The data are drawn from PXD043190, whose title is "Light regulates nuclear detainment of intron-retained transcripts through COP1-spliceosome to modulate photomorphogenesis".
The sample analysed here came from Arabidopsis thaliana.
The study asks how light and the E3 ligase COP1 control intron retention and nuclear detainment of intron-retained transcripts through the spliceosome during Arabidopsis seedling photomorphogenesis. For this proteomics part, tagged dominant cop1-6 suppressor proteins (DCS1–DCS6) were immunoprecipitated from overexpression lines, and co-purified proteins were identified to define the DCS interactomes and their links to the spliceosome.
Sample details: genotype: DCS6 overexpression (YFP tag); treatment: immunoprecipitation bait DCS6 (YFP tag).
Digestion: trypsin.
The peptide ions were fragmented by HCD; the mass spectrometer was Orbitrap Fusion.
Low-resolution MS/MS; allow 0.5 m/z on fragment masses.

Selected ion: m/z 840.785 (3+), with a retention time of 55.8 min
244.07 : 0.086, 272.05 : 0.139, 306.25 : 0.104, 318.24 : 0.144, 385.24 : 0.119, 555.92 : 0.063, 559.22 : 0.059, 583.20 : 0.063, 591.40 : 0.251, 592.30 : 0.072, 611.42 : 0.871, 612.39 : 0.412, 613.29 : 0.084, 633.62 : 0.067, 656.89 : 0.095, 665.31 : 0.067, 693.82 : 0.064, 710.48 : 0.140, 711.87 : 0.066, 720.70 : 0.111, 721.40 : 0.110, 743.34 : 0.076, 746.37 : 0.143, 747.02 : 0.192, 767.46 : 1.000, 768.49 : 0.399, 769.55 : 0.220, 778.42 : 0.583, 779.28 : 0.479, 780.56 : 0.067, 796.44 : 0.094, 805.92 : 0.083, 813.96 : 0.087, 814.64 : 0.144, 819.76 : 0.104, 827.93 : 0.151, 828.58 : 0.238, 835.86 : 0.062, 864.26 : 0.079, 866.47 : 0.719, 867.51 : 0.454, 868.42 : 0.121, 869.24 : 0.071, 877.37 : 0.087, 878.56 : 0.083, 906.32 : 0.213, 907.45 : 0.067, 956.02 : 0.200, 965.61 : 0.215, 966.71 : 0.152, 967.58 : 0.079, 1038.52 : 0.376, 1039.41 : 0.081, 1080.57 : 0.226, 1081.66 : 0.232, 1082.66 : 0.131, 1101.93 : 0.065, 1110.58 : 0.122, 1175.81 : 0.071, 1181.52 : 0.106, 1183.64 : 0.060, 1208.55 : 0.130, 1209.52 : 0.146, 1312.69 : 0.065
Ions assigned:
  385.24 y3 +IPR
  611.42 y5 +PE
  306.25 y5++
  710.48 y6 +V
  767.46 y7 +G
  866.47 y8 +V
  965.61 y9 +V
  1080.57 y10 +D
  1208.55 y11 +Q
  1038.52 y19++
  1175.81 y21++ +M(+15.99)K
  318.24 b3 +GIM(+15.99)
  796.44 b7
  1110.58 b10 +VSQ
  555.92 b10++
  591.40 b11++ +A
  1312.69 b12 +M
  656.89 b12++
  827.93 b15++ +QDV
  877.37 b16++ +V
  906.32 b17++ +G
  711.87 b13-H2O++
  272.05 y2 or b5++
  778.42 b14++ or b7-H2O
  612.39 y5 isotope
  768.49 y7 isotope
  867.51 y8 isotope
  966.71 y9 isotope
Rank 1: GIM(+15.99)KPRPVSQAMQDVVGVPEIPR - 0.99
Chemical formula: C109H186N32O32S2
Calculated mass: 2519.3352 Da
Share of listed intensity explained: 64%
Backbone bonds with an ion: 14 of 22
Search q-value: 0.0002
Neutral mass: 2519.333 Da